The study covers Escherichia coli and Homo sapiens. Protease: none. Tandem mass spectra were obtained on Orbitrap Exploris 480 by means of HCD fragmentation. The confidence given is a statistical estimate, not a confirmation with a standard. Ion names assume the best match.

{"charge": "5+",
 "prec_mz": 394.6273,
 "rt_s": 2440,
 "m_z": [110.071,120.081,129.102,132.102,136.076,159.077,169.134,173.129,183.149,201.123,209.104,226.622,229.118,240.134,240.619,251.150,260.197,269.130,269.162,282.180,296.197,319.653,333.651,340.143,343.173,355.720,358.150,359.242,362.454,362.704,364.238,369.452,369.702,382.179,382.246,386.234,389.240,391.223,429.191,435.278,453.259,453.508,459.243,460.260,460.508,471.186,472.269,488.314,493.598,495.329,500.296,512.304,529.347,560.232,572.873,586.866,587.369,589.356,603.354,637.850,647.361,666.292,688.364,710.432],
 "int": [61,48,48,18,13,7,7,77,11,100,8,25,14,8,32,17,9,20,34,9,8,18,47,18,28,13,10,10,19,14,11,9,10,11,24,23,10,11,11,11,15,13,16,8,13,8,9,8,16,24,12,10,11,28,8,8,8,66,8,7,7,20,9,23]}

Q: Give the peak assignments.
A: 110.071 imm(H), 132.102 y1, 240.619 b4^2, 251.150 y2-H2O, 269.130 b5^2, 269.162 y2, 333.651 b6^2, 343.173 b3, 364.238 y3-H2O, 382.179 b7^2, 382.246 y3, 391.223 p-NH3^5, 435.278 y12^3, 459.243 b13^3, 495.329 y4, 666.292 b6, 688.364 b13^2

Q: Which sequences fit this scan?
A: RADHGEPIGRGTKVILHL, near certain, 99%

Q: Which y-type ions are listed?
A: y1, y2, y3, y4 and y12.

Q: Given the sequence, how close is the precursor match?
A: With a calculated m/z of 394.6276, the error comes to -0.8 ppm.

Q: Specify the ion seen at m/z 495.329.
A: m/z 495.329 = y4; the last 4 residues (ILHL), charge 1+.

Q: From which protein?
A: Heat shock protein HSP 90-beta (HSP90AB1, P08238, Homo sapiens), residues 168 to 185.